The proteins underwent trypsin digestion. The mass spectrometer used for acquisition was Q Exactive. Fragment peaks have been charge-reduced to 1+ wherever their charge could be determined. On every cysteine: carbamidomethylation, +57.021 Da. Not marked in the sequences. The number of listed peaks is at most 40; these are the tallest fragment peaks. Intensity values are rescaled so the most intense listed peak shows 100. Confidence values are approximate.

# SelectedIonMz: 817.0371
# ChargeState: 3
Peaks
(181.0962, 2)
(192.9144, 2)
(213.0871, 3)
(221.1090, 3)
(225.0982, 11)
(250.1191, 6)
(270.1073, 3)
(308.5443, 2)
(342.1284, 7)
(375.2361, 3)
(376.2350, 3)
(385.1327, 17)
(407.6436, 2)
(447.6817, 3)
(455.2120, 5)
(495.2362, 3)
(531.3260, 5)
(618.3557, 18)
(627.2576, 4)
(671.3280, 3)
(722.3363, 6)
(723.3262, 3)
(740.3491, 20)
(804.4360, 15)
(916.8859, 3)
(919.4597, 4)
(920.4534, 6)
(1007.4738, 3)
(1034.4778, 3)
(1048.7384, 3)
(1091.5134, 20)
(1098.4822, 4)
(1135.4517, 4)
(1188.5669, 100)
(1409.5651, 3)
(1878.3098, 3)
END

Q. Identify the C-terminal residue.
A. Arginine, i.e. R.

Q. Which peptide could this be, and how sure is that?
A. SPTPDELPTCYPGDDWSGVSLR
Confidence in the match: very strong, 99%

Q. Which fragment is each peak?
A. y3 (375.2361), y5 (531.3260), y6 (618.3557), y7 (804.4360), y8 (919.4597), y9 (1034.4778), y10 (1091.5134), y11 (1188.5669), b6 (627.2576), b7 (740.3491), b10 (1098.4822), b7-H2O (722.3363), int PD (213.0871), int PGD (270.1073), int PDE (342.1284), int PDEL (455.2120)

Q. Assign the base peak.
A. The signal at m/z 1188.5669 is annotated y11: the last 11 residues (PGDDWSGVSLR), charge 1+.